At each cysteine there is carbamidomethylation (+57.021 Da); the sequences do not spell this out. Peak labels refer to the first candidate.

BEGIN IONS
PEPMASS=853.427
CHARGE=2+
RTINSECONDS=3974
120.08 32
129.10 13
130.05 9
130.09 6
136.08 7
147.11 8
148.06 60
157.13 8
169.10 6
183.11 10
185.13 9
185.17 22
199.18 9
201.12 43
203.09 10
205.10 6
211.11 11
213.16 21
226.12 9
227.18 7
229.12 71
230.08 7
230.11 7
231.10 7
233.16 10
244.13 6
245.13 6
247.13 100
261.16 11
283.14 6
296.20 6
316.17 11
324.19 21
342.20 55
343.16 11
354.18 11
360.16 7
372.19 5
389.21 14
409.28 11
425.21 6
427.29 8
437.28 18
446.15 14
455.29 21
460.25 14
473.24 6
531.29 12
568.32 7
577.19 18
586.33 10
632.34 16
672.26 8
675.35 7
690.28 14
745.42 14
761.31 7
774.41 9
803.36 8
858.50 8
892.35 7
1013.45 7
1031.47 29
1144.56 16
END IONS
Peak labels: y1-H2O (130.05), y1 (148.06), internal AI-CO (157.13), internal AI (185.13), internal VL-CO (185.17), internal LI-CO (199.18), a2 (201.12), internal MA (203.09), b2-H2O (211.11), internal VL (213.16), internal LI (227.18), b2 (229.12), internal ND (230.08), internal IM (245.13), y2 (247.13), internal IMA (316.17), b3-H2O (324.19), b3 (342.20), internal NDI (343.16), internal DIM (360.16), a4 (427.29), b4-H2O (437.28), internal SEND (446.15), b4 (455.29), b5-H2O (568.32), b5 (586.33), b9-H2O (1013.45), b9 (1031.47), b10 (1144.56)
Rank 1: EVLIMSENDIMAIVE, confident
Backbone bonds with an ion: 8 of 14 | Source protein: Co-chaperonin GroES (groES, B3TP07) | Residues: 82-96 | Taxon: Vibrio anguillarum

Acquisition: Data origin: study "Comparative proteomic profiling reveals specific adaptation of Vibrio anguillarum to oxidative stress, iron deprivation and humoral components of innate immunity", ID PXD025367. Organism(s): Vibrio anguillarum. Protein cleavage by trypsin. The fragmentation method was HCD, and the measurements were made on Q Exactive.